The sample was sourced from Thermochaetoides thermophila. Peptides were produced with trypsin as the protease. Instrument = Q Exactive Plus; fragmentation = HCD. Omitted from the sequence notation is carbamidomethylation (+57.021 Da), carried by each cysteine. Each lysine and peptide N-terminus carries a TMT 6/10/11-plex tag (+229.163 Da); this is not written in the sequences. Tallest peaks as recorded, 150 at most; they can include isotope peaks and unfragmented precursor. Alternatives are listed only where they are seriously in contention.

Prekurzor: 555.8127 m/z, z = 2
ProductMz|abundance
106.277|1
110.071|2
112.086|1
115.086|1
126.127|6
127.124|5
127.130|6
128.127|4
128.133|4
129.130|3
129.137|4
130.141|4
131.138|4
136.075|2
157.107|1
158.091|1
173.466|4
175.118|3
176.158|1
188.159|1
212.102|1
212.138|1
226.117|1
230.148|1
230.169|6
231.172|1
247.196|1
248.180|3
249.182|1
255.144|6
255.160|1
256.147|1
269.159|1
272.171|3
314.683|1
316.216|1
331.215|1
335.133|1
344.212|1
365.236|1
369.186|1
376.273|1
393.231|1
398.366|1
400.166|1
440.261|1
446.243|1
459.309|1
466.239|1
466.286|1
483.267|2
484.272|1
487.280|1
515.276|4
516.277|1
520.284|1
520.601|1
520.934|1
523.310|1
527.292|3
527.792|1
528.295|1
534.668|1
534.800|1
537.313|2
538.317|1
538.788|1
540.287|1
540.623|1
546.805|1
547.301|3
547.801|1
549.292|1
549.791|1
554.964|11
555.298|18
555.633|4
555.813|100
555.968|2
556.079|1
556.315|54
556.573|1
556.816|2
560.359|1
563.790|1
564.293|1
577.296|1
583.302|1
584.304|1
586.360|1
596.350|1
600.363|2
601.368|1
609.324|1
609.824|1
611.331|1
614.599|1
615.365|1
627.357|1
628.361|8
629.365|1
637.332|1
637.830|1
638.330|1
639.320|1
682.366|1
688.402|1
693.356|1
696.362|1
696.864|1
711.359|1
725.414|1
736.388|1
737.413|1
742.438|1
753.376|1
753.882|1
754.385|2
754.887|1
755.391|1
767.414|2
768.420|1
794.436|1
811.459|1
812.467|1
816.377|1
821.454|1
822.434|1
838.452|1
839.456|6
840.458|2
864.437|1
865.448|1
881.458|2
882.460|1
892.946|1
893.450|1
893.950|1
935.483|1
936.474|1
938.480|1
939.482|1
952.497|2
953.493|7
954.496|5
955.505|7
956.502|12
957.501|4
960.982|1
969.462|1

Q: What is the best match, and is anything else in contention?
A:
* NGNLPNPR - 0.99

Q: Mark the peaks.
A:
precursor++: 555.813
precursor++ isotope: 556.315
b4+: 628.361
reporter: 127.130
y2-NH3+: 255.144
b6+: 839.456
reporter: 126.127
tag ion: 230.169
reporter: 127.124
b3+: 515.276
reporter: 128.127
reporter: 130.141
reporter: 129.137
reporter: 128.133
reporter: 131.138
precursor-NH3++: 547.301
reporter: 129.130
y2+: 272.171
y1+: 175.118
b6+ isotope: 840.458
y7+: 767.414
precursor++ 2nd isotope: 556.816
a4+: 600.363
y4+: 483.267
a6+: 811.459
b4+ isotope: 629.365
b1+: 344.212
y4-NH3+: 466.239
precursor-NH3++ isotope: 547.801
Imm-R-NH3: 112.086
precursor-H2O++: 546.805
a1+: 316.216
y1-NH3+: 158.091
y5+: 596.350
y3-NH3+: 369.186
y2-NH3+ isotope: 256.147
y7+ isotope: 768.420
b6-NH3+: 822.434
b3+ isotope: 516.277
a3+: 487.280
a4+ isotope: 601.368
b4-NH3+: 611.331
y4+ isotope: 484.272
y1-H2O+: 157.107
b5+: 725.414
tag ion isotope: 231.172
a6+ isotope: 812.467